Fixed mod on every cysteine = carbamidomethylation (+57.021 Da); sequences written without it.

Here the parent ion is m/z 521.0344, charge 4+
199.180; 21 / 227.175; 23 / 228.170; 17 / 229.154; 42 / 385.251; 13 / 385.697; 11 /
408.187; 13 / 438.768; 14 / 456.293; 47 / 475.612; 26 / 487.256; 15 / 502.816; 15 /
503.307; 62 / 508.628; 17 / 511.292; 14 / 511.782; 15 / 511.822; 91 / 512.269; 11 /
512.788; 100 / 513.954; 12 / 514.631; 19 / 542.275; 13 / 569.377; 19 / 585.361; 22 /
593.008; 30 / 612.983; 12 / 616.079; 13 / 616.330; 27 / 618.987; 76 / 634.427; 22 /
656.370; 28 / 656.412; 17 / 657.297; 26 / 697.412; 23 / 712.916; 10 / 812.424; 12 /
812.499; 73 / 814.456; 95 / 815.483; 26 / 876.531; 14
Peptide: IIGDRQTGKTAVALDCILH (uncertain, 60%); or something else (uncertain, 40%)
Measured neutral mass: 2080.108 Da
Peak labels: 618.987: y(17)³⁺; 656.370: b(13)²⁺; 657.297: y(5); 475.612: b(14)³⁺; 227.175: b(2); 199.180: a(2); 542.275: y(4); 513.954: b(15)³⁺; 385.697: y(6)²⁺; 712.916: b(14)²⁺

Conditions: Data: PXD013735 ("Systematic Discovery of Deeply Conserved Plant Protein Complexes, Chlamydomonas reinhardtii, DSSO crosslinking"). The material is from Chlamydomonas reinhardtii. Recorded for this sample: run type: fraction series; strain: UTEX 90; material: whole-cell native extract; treatment: DSSO crosslinking (0.5 mM, 1 hour); extract: size exclusion chromatography fraction of native extract; fraction: SEC fraction 6. The proteins had been digested by chymotrypsin. Fragment spectra were generated by CID and measured on Orbitrap Fusion Lumos.